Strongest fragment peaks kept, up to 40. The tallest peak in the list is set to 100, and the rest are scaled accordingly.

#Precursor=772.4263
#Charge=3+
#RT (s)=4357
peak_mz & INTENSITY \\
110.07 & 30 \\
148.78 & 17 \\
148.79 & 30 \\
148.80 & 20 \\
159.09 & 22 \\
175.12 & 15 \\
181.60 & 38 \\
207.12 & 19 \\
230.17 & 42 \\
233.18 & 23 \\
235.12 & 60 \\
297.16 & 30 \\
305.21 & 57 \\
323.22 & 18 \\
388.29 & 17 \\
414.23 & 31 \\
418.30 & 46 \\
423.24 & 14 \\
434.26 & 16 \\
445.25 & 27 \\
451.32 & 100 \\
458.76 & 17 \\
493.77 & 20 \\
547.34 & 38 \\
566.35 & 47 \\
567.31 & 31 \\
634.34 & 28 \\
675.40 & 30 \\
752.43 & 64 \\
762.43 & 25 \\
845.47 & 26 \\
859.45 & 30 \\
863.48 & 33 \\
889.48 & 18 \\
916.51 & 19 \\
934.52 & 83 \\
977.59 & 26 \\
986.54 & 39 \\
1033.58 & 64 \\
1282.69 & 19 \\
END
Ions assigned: y1 at 451.32; b6 at 934.52; y3 at 752.43; b7 at 1033.58; int(PH) at 235.12; cleaved tag at 305.21; y2 at 566.35; b1 at 418.30; y5 at 986.54; b2 at 547.34; b5 at 863.48; int(PAQ) at 297.16; b3 at 675.40; H immonium at 110.07; y4^2 at 445.25; b5-18 at 845.47; b4 at 762.43; W immonium at 159.09; y5^2 at 493.77; b6-18 at 916.51; int(PH-28) at 207.12; y8 at 1282.69; y4 at 889.48
Candidate peptides:
#1 [TMTpro]-LEQSTAVPAQPHWDK[TMTpro], 99%
Mass error: +0.2 ppm; Share of listed intensity explained: 69%; Source protein: Presequence protease, mitochondrial (Pitrm1, Q8K411); Measured neutral mass: 2314.257 Da; Order not fixed by the main ion series: P8-Q10

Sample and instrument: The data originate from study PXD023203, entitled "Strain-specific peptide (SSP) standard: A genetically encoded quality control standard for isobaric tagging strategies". Sample species: Mus musculus. Experimental condition: material: liver; mixed channels: liver from 8 mouse strains (129S1/SvImJ, A/J, C57BL/6J, CAST/EiJ, NOD/ShiLtJ, NZO/HlLtJ, PWK/PhJ, WSB/EiJ). Protein digestion was performed with trypsin. The peptide ions were fragmented by HCD; the mass spectrometer was Orbitrap Eclipse.